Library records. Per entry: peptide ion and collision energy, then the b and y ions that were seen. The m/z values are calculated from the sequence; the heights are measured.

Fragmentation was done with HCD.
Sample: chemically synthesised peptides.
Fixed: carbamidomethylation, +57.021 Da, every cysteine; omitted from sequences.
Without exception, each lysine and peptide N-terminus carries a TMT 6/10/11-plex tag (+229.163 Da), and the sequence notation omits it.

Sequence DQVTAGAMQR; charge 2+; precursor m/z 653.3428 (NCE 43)
175.119;1.000 y1
303.178;0.160 y2
345.197;0.990 b1
434.218;0.080 y3
473.256;0.800 b2
505.255;0.090 y4
562.277;0.180 y5
572.324;0.510 b3
633.314;0.220 y6
673.372;0.360 b4
734.361;0.300 y7
744.409;0.230 b5
801.430;0.860 b6
833.430;0.170 y8
872.468;0.560 b7
961.488;0.570 y9
1003.508;0.090 b8

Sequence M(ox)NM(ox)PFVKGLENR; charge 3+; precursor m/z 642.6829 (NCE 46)
175.119;0.680 y1
289.162;1.000 y2
377.206;0.090 b1
418.204;0.090 y3
473.288;0.080 y6++
491.249;0.200 b2
522.822;0.080 y7++
531.289;0.070 y4
588.310;0.390 y5
596.356;0.050 y8++
638.284;0.050 b3
644.882;0.450 y9++
819.443;0.010 b10++
945.568;0.150 y6
1044.636;0.090 y7
1191.705;0.070 y8
1288.757;0.170 y9
1395.753;0.030 b8

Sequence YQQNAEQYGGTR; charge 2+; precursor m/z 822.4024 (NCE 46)
175.119;0.760 y1
276.167;0.080 y2
333.188;0.100 y3
390.210;0.250 y4
393.234;1.000 b1
521.292;0.800 b2
553.273;0.200 y5
649.351;0.480 b3
681.331;0.330 y6
763.394;0.610 b4
810.374;0.090 y7
834.431;0.270 b5
881.411;0.120 y8
963.473;0.230 b6
995.454;0.100 y9
1091.532;0.070 b7
1123.513;0.050 y10
1251.571;0.060 y11

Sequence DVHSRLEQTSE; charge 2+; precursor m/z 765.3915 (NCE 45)
148.060;0.110 y1
235.092;0.140 y2
336.140;0.020 y3
345.197;1.000 b1
412.732;0.130 b5++
444.266;0.490 b2
464.199;0.010 y4
533.796;0.130 b7++
581.324;0.280 b3
597.825;0.040 b8++
648.349;0.020 b9++
668.357;0.100 b4
691.865;0.020 b10++
824.458;0.020 b5
862.427;0.030 y7
949.458;0.070 y8
1066.584;0.020 b7
1086.517;0.060 y9
1185.586;0.180 y10